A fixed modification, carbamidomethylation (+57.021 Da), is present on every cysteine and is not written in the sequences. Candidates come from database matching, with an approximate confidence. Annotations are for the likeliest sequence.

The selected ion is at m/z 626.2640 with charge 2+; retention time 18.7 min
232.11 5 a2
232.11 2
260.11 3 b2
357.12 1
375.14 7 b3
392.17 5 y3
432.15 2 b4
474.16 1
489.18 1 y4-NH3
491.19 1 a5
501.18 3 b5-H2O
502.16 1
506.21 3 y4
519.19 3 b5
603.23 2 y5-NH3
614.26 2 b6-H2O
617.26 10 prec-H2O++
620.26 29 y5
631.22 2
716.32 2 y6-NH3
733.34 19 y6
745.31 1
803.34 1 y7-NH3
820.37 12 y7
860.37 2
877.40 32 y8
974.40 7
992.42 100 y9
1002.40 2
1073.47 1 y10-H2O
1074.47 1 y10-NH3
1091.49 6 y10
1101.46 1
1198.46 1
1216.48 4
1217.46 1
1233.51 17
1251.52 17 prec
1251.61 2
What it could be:
1. CVDGSINNGCR, probability 99%
Mods: only the fixed ones; Formula: C46H78N18O19S2; Calculated mass: 1250.5132 Da; Matched intensity: 85%; Precursor neutral mass: 1250.513 Da; Stretches of unproven order: G9-R11

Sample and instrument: The sample material stems from Chryseobacterium nematophagum. Experimental condition: material: culture supernatant (secreted proteins); genotype: wild type; time: overnight culture; extract: TCA precipitation. Peptides were generated by digestion with trypsin. Recorded on timsTOF HT.